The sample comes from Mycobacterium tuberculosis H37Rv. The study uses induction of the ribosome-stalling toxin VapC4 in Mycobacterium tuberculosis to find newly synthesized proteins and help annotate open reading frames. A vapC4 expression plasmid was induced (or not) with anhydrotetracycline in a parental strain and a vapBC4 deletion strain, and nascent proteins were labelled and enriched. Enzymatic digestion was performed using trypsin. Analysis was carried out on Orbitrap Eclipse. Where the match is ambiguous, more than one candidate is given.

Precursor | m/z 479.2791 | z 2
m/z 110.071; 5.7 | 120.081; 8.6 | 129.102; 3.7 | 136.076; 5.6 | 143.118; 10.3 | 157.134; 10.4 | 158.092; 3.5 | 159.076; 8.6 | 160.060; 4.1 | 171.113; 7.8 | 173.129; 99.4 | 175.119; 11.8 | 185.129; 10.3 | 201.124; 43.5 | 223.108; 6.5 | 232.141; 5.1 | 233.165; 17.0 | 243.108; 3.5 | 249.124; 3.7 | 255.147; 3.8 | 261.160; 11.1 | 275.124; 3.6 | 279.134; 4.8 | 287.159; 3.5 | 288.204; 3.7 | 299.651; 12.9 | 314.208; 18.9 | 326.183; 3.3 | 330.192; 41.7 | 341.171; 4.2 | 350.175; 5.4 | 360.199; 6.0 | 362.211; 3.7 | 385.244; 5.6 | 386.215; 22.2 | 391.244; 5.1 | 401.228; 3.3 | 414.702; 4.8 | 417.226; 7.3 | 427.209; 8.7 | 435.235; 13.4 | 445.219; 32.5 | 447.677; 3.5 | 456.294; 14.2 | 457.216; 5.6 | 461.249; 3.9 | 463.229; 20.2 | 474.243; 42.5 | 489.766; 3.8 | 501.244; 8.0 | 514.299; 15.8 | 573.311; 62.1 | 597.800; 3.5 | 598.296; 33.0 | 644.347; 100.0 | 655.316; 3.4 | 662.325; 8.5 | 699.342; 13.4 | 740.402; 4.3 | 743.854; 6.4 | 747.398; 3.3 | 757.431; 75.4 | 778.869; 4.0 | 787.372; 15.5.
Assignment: SLLAVNQGR (0.99)
Elemental formula: C40H72N14O13; Error: +3.5 ppm; Bond coverage: 7 of 8; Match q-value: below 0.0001; Protein: Uncharacterized protein Rv2082 (Rv2082, Q10690); Residues: 52-60; Species: Mycobacterium tuberculosis
Matched peaks:
y6+: 644.347
a2+: 173.129
y7+: 757.431
y5+: 573.311
b2+: 201.124
y4+: 474.243
b3+: 314.208
y1+: 175.119
internal LA-CO: 157.134
internal LA: 185.129
internal AV-CO: 143.118
internal AV: 171.113
y3+: 360.199
b4+: 385.244
y4-NH3+: 457.216
y2+: 232.141
y7-NH3+: 740.402
internal NQ: 243.108
y1-NH3+: 158.092
y5++: 287.159
Likely also present: LFTPDGPGR [z=2] - b2+ 261.160, b3+ 362.211, y4+ 386.215, y5+ 501.244, y6+ 598.296, y7+ 699.342